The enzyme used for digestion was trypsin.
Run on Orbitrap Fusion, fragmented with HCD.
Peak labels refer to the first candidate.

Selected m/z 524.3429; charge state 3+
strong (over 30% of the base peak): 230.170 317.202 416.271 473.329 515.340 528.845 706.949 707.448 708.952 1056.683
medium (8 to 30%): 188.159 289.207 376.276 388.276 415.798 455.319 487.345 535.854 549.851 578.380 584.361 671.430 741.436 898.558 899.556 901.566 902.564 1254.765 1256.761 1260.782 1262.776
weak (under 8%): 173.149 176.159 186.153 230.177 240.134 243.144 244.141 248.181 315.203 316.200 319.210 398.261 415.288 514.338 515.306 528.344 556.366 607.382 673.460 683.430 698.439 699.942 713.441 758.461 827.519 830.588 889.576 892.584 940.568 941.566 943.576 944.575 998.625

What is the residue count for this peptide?
Residue count: 8.

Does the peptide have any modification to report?
Yes, specifically a TMT 6/10/11-plex tag on the N-terminus, a TMT 6/10/11-plex tag on K6 and a TMT 6/10/11-plex tag on K8.

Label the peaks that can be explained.
cleaved tag: 230.17
a1: 289.21
b1: 317.20
y1: 376.28
a2: 388.28
b2-H2O: 398.26
y3++: 415.80
b2: 416.27
y2-H2O: 455.32
y2: 473.33
a3: 487.35
b3: 515.34
y5++: 528.85
b6++: 549.85
y6++: 578.38
internal PEK[+229.1629]: 584.36
internal VPEK[+229.1629]: 683.43
a5: 713.44
b5: 741.44
y3: 830.59
y5: 1056.68

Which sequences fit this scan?
#1 [+229.1629]-SVVPEK[+229.1629]PK[+229.1629] [0.99]

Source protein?
Gamma-aminobutyric acid receptor subunit alpha-1 (Gabra1, P62813), residues 347 to 354.

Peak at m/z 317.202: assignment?
m/z: 317.202 | Ion: b1 | Description: the first residue (S), charge 1+

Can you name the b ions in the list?
b1, b2, b3, b5 and b6.

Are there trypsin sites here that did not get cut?
None were missed.